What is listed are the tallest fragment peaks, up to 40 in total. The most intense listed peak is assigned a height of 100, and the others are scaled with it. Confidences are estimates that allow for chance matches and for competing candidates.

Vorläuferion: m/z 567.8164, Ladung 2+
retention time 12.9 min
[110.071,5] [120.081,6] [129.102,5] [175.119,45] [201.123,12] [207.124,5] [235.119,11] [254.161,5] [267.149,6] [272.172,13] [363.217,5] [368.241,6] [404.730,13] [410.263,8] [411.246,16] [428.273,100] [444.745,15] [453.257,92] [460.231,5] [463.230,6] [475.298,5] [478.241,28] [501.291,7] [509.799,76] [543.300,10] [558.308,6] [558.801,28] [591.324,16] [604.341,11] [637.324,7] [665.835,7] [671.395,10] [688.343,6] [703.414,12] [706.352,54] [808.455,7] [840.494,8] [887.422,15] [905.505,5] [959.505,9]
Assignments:
y7	840.494
y1-H2O	129.102
a2	267.149
Imm-H	110.071
Imm-F	120.081
ID: FFVEKSHLK
Chance of being right: 60%
Lower-ranked matches: other, probability 40%
Neutral mass: 1133.618 Da
Likely also present: AIDRSSQEIVETAKR (3+), giving y1 175.119, y4 475.298, y5 604.341, y6 703.414, b8 887.422

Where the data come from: organism=Akkermansia muciniphila ATCC BAA-835. Sample details: strain: MucT (ATCC BAA-835); material: cells; medium: basal medium; treatment: vehicle control; time: 12 h. Enzyme used for proteolysis: trypsin. The measurements used Orbitrap Exploris 480 as the mass spectrometer and HCD for fragmentation.